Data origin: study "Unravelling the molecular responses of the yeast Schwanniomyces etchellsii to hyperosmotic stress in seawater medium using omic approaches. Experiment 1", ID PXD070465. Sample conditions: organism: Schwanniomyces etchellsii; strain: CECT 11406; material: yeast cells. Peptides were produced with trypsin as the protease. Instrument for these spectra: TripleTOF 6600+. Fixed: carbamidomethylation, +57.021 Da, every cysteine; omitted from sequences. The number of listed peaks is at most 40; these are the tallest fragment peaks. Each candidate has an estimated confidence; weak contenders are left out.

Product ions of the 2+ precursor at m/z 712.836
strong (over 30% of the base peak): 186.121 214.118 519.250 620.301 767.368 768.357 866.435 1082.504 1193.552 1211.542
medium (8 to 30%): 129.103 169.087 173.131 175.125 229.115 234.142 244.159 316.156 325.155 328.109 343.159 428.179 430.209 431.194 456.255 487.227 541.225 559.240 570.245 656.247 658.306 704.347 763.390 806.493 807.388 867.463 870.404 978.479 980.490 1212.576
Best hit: NVESEVFTDSAAR - 99%
Mods: none
Formula: C59H93N17O24
Calculated mass: 1423.6579 Da
Cleavages seen: 6 of 12
Measured neutral mass: 1423.657 Da
Order not shown by the fragments: N1-V2, S4-E5, D9-R13
Ion assignments:
* 186.121 = a(2)
* 214.118 = b(2)
* 325.155 = b(3)-H2O
* 343.159 = b(3)
* 519.250 = y(5)
* 541.225 = b(5)-H2O
* 559.240 = b(5)
* 620.301 = y(6)
* 658.306 = b(6)
* 767.368 = y(7)
* 866.435 = y(8)
* 1082.504 = y(10)
* 1193.552 = y(11)-H2O
* 1211.542 = y(11)